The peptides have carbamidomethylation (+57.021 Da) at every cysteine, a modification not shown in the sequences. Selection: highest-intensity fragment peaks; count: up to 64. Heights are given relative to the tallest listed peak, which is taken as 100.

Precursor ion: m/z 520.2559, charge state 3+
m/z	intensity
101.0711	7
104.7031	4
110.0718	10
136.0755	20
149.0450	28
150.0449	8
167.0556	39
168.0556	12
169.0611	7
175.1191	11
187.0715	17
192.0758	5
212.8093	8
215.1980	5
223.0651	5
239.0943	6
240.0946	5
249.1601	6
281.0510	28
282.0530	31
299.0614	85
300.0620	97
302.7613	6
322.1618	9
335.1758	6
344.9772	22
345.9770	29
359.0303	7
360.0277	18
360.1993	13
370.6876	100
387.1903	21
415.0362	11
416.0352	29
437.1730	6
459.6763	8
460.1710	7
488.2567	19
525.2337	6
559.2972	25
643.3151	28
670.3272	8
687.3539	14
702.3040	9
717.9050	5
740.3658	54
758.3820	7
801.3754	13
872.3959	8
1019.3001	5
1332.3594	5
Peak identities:
175.1191: y1 +R
360.1993: y3 +GQ
488.2567: y4 +Q
559.2972: y5 +A
687.3539: y6 +Q
758.3820: y7 +A
702.3040: b6
801.3754: b7 +V
872.3959: b8 +A
670.3272: y6-NH3
249.1601: a2
101.0711: Imm-Q
110.0718: Imm-H
136.0755: Imm-Y
Proposed peptide: YLAHGCVAQAQGQR, high, 99%
Elemental formula: C65H103N23O20S; Cleavages seen: 7 of 13; Measured neutral mass: 1557.746 Da

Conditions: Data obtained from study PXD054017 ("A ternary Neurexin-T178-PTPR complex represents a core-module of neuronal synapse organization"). Organisms in this study: Mus musculus and Rattus norvegicus. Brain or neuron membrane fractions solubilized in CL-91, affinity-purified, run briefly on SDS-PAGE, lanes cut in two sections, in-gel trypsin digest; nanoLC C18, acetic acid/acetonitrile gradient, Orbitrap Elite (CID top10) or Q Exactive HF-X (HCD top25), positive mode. Sample details: genotype: T178B knockdown (shRNA); treatment: affinity purification with anti-PTPRS; method: Q Exactive HF-X, HCD top25. Protein digestion was performed with trypsin.